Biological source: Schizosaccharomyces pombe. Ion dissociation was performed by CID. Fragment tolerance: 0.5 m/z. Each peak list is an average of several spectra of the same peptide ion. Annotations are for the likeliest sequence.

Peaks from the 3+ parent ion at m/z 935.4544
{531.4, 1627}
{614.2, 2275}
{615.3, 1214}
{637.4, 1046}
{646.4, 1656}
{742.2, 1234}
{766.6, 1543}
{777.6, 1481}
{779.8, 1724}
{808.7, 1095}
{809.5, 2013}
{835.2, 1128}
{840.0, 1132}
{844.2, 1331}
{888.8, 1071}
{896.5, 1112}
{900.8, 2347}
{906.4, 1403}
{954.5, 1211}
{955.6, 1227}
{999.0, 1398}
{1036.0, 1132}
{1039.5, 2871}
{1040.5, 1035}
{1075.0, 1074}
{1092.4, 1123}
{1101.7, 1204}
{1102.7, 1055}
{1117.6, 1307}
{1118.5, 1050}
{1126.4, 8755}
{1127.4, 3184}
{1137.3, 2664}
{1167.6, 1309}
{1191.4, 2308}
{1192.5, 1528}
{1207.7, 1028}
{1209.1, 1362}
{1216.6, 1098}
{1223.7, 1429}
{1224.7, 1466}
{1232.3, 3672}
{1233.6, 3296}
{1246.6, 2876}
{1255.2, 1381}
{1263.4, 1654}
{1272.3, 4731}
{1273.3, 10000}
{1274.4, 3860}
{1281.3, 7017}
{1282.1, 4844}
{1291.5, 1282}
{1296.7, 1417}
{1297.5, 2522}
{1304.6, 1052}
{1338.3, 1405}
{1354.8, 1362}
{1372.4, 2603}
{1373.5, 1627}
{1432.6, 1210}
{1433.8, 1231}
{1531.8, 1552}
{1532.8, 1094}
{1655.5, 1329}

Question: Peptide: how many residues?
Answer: 25 residues long.

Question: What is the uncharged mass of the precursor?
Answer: 2803.341 Da, the result of (m/z minus 1.00728) times 3.

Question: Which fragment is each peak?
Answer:
* 531.4 = y5+
* 646.4 = y6+
* 809.5 = y7+
* 1039.5 = y9+
* 1126.4 = y10+
* 1273.3 = y11+
* 637.4 = y11++
* 1372.4 = y12+
* 779.8 = y13++
* 844.2 = y14++
* 1232.3 = y22++
* 1296.7 = y23++
* 954.5 = b10+
* 1117.6 = b11+
* 1246.6 = b12+
* 1432.6 = b13+
* 1531.8 = b14+
* 766.6 = b14++
* 840.0 = b15++
* 1224.7 = b22++
* 1281.3 = b23++
* 906.4 = y8-H2O+
* 1272.3 = b23-H2O++
* 1040.5 = y9+ isotope
* 1118.5 = b11+ isotope
* 1127.4 = y10+ isotope
* 1274.4 = y11+ isotope
* 1373.5 = y12+ isotope
* 1532.8 = b14+ isotope

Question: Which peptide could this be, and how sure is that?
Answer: VLKPGGVFGVYEWVM(ox)SDDYDSSIPK (0.99)

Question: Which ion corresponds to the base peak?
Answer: The ion y11+ accounts for m/z 1273.3: the last 11 residues (MSDDYDSSIPK), charge 1+.